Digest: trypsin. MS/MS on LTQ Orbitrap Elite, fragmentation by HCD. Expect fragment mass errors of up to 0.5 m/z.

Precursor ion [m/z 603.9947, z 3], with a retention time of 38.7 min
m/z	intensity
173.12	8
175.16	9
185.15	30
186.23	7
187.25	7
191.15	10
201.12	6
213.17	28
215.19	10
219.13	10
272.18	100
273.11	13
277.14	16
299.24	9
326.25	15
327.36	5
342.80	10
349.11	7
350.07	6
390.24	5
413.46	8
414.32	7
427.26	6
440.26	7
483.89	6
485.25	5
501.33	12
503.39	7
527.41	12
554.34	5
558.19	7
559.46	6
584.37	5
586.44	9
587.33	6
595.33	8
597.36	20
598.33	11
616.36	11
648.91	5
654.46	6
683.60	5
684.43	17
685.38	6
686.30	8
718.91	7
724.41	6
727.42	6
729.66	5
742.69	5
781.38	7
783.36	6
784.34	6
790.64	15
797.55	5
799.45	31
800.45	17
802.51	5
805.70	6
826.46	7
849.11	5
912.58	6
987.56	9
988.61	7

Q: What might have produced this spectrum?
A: IVITAQGNTLDSPLDPR
ID confidence: 0.99
Close rivals: none

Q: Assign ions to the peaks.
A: 175.16 y1 | 185.15 a2 | 213.17 b2 | 272.18 y2 | 299.24 y5++ | 326.25 b3 | 342.80 y6++ | 427.26 b4 | 597.36 y5 | 684.43 y6 | 685.38 y6 iso1 | 781.38 y7-H2O | 790.64 y15-H2O++ | 797.55 b8 | 799.45 y7 | 800.45 y7 iso1 | 849.11 y16++ | 912.58 y8